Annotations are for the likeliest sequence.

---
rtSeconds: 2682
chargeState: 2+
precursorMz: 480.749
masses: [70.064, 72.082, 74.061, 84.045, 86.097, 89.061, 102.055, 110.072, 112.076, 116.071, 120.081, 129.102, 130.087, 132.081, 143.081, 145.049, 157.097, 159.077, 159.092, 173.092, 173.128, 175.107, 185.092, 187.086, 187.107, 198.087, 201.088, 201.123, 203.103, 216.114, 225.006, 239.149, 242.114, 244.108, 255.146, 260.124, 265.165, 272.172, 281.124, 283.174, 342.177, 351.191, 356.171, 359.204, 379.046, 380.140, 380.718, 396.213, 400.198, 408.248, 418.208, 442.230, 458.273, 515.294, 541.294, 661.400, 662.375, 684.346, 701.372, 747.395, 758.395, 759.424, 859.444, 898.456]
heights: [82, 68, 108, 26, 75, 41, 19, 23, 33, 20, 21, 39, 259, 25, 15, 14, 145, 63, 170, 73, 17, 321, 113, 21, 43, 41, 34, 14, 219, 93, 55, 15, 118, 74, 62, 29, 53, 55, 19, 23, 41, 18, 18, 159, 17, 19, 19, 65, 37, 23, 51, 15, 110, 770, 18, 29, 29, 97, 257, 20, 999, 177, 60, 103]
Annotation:
- y_7, 758.395
- y_5, 515.294
- a_2, 175.107
- y_6, 701.372
- b_2, 203.103
- immonium W, 159.092
- y_3, 359.204
- internal GV, 157.097
- b_3-H2O, 242.114
- b_2-H2O, 185.092
- y_4, 458.273
- a_1, 74.061
- y_6-NH3, 684.346
- internal GW-CO, 216.114
- immonium P, 70.064
- internal GW, 244.108
- immonium V, 72.082
- internal TG, 159.077
- y_2-NH3, 255.146
- y_8, 859.444
- y_2, 272.172
- internal VS, 187.107
- y_3-NH3, 342.177
- internal GV-CO, 129.102
- internal GWGV, 400.198
- b_3, 260.124
- y_6 2+, 351.191
Candidate: TTGWGVSPR (99%)
PTMs: none | Chemical formula: C42H65N13O13 | Bond coverage: 7 of 8 | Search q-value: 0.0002 | From protein: Serine/threonine-protein phosphatase 4 catalytic subunit (PPP4C, P60510) | Residues: 203-211 | Species: Homo sapiens

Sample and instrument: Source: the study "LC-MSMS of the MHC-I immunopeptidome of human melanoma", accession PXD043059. The sample originates from Homo sapiens. The sample: extract: MHC class I immunoprecipitated peptides. Protease treatment was omitted before the peptides were measured. Data were collected on orbitrap.